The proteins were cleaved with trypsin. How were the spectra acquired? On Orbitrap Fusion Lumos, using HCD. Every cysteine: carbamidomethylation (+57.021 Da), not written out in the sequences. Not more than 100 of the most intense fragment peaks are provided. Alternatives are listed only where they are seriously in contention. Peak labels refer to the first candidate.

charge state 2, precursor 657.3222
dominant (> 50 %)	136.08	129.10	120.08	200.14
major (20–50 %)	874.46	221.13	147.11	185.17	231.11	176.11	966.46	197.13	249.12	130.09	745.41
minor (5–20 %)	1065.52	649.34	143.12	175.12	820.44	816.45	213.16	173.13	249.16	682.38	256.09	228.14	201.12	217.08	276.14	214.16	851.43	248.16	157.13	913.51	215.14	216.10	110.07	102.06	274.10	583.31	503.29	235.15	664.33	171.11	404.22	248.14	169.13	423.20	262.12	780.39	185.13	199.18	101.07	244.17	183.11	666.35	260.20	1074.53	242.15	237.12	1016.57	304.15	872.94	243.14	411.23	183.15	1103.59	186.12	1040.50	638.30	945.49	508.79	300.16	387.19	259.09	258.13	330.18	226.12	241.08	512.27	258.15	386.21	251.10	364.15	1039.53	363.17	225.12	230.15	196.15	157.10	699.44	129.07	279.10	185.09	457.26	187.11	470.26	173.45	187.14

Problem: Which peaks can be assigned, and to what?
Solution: {"147.11": "y1", "404.22": "y3", "503.29": "y4", "666.35": "y5", "780.39": "y6", "851.43": "y7", "966.46": "y8", "1065.52": "y9", "249.12": "b2", "129.10": "y1-H2O", "130.09": "y1-NH3", "258.15": "y2-H2O", "386.21": "y3-H2O", "387.19": "y3-NH3", "231.11": "b2-H2O", "330.18": "b3-H2O", "221.13": "a2", "101.07": "imm(Q)", "102.06": "imm(E)", "120.08": "imm(F)", "136.08": "imm(Y)"}

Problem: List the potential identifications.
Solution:
- FTVDANYVQEK - firm, 99%

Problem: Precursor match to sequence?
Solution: The m/z should be 657.3222 in theory, so the error is -0.1 ppm.

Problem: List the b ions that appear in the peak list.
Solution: b2.